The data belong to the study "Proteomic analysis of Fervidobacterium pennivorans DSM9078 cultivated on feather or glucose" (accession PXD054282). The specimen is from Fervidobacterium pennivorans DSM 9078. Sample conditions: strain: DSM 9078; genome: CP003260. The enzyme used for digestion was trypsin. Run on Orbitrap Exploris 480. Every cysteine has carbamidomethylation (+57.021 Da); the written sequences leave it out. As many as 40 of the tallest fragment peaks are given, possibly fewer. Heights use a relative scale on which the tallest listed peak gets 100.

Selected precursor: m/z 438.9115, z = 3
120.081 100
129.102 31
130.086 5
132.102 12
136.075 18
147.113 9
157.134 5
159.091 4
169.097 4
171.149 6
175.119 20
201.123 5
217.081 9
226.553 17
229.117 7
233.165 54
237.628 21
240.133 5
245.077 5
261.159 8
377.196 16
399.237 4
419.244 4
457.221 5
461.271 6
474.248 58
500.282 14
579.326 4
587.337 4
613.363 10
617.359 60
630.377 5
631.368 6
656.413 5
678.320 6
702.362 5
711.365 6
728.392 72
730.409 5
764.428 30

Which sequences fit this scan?
RLETLDIPAMR - 0.99

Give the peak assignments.
175.119: y1 +R
377.196: y3 +AM
474.248: y4 +P
237.628: y4^2
587.337: y5 +I
702.362: y6 +D
399.237: b3 +RLE
500.282: b4 +T
613.363: b5 +L
728.392: b6 +D
457.221: y4-17
229.117: y4-17^2
711.365: b6-17

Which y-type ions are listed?
y1, y3, y4, y5 and y6.

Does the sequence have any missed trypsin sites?
1 (after R1).

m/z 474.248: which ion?
The peak at m/z 474.248 is y4: the last 4 residues (PAMR), charge 1+.